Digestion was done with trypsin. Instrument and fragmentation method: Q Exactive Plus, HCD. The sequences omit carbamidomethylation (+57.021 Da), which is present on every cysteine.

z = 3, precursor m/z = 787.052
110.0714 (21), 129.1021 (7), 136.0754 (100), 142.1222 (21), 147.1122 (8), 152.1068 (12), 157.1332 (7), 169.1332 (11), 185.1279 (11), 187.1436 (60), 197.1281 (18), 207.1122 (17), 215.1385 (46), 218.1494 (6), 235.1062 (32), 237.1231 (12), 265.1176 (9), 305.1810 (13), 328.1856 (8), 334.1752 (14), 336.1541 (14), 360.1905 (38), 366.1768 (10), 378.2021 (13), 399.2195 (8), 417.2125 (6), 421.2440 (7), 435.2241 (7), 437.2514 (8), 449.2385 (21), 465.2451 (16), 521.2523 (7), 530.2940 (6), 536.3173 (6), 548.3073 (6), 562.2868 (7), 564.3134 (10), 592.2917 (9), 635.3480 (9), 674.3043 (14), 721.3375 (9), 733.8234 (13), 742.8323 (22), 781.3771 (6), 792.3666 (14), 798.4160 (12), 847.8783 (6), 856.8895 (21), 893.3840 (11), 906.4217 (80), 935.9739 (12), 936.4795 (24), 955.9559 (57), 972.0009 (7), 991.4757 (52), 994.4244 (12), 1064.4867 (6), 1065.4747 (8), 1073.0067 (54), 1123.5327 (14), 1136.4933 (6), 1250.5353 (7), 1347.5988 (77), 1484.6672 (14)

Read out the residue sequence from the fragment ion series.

The precursor at m/z 787.052, charge 3+, has a neutral mass of 2358.134 Da.

The y-ion series, read from the C-terminus, with a start of 19.018 (water plus a proton):
y1 147.1122: +128.0944 = K
y2 218.1494: +71.0372 = A
y3 305.1810: +87.0316 = S
y5 521.2523: +216.0713 = a gap that fits D + T, or E + S (order open)
y6 592.2917: +71.0394 = A
y7 721.3375: +129.0458 = E
y9 893.3840: +172.0465 = a gap that fits D + G (order open)
y10 994.4244: +101.0404 = T
y11 1065.4747: +71.0503 = A
y12 1136.4933: +71.0186 = A
y13 1250.5353: +114.0420 = N
y14 1347.5988: +97.0635 = P
y15 1484.6672: +137.0684 = H
Subtract the last y ion from the whole peptide (MH+): 874.47 = residues left unassigned

b ions, from the N-terminus, starting at a proton (1.007):
b2 215.1385: +214.1312 = a gap that fits L/I + T (order open)
b3 378.2021: +163.0636 = Y
b4 449.2385: +71.0364 = A
b5 548.3073: +99.0688 = V

b 548.3073 plus y 1484.6672 differs from the neutral mass plus two protons by 327.17 = residues left unassigned

Together the steps give [214.1312]YAV[327.17]HPNAAT[172.0465]EA[216.0713]SAK, with each open stretch written as its mass.

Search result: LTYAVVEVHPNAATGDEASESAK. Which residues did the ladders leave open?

The gap of 214.1312 is LT, calculated 214.132.
The gap of 327.17 is VEV, calculated 327.179.
The gap of 172.0465 is GD, calculated 172.048.
The gap of 216.0713 is SE, calculated 216.075.
Peptide mass: 2358.134 Da (calculated).

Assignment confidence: very strong, 99%
Peak labels: {"110.0714": "immonium H", "129.1021": "y1-18", "136.0754": "immonium Y", "147.1122": "y1", "187.1436": "a2", "197.1281": "b2-18", "207.1122": "int. YA-28", "215.1385": "b2", "218.1494": "y2", "235.1062": "int. YA", "237.1231": "int. TY-28", "265.1176": "int. TY", "305.1810": "y3", "328.1856": "int. VVE", "334.1752": "int. YAV", "336.1541": "int. TYA", "360.1905": "b3-18", "366.1768": "int. EVH", "378.2021": "b3", "421.2440": "a4", "435.2241": "int. TYAV", "449.2385": "b4", "465.2451": "int. VEVH", "521.2523": "y5", "530.2940": "b5-18", "548.3073": "b5", "592.2917": "y6", "674.3043": "y14^2+", "721.3375": "y7", "733.8234": "y15-18^2+", "742.8323": "y15^2+", "781.3771": "precursor-17^3+", "792.3666": "y16^2+", "847.8783": "y17-18^2+", "856.8895": "y17^2+", "893.3840": "y9", "906.4217": "y18^2+", "955.9559": "y19^2+", "991.4757": "y20^2+", "994.4244": "y10", "1064.4867": "y21-17^2+", "1065.4747": "y11", "1073.0067": "y21^2+", "1123.5327": "y22^2+", "1136.4933": "y12", "1250.5353": "y13", "1347.5988": "y14", "1484.6672": "y15"}